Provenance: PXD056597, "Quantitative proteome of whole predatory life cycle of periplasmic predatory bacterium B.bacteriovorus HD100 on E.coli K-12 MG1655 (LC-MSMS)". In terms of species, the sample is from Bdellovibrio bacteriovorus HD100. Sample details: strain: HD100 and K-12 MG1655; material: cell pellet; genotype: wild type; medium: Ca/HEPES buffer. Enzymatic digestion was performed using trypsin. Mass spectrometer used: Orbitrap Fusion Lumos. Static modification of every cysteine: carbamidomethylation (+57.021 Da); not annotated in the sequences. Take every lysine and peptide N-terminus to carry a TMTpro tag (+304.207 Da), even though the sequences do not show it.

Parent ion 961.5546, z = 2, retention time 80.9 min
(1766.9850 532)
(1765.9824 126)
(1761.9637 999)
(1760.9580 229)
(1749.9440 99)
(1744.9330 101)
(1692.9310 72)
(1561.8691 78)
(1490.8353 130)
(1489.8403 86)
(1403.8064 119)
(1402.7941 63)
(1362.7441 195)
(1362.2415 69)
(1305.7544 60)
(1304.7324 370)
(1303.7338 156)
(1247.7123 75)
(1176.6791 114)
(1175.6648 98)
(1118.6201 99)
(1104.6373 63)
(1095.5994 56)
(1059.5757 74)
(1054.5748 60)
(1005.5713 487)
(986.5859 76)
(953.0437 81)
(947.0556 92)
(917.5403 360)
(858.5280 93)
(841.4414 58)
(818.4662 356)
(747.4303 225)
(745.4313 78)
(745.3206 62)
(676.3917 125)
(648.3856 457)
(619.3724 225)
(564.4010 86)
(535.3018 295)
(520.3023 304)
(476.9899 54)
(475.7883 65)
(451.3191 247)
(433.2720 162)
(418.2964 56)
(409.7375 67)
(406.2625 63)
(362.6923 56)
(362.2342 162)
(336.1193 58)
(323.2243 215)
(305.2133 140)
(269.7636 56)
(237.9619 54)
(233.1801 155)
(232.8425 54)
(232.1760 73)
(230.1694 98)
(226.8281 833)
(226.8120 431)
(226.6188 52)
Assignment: GASVGAAVPLSSSFLVR 0.99
Elemental formula: C80[13C]7H145N21[15N]2O25
Theoretical neutral mass: 1921.0958 Da
Precursor mass error: -0.6 ppm
Cleavages seen: 8 of 16
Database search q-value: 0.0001
Measured neutral mass: 1921.095 Da
Peak assignments: 1005.57 -> y(9) | 917.54 -> b(8) | 818.47 -> b(7) | 520.30 -> b(3) | 747.43 -> b(6) | 619.37 -> b(4) | 362.23 -> b(1) | 433.27 -> b(2) | 1303.73 -> y(13) | 305.21 -> intact tag | 1490.84 -> y(15) M+1 | 676.39 -> b(5) | 1175.66 -> y(11) | 1489.84 -> y(15) | 953.04 -> parent-NH3 2+ | 745.43 -> y(15) 2+ | 1402.79 -> y(14) | 1104.64 -> y(10)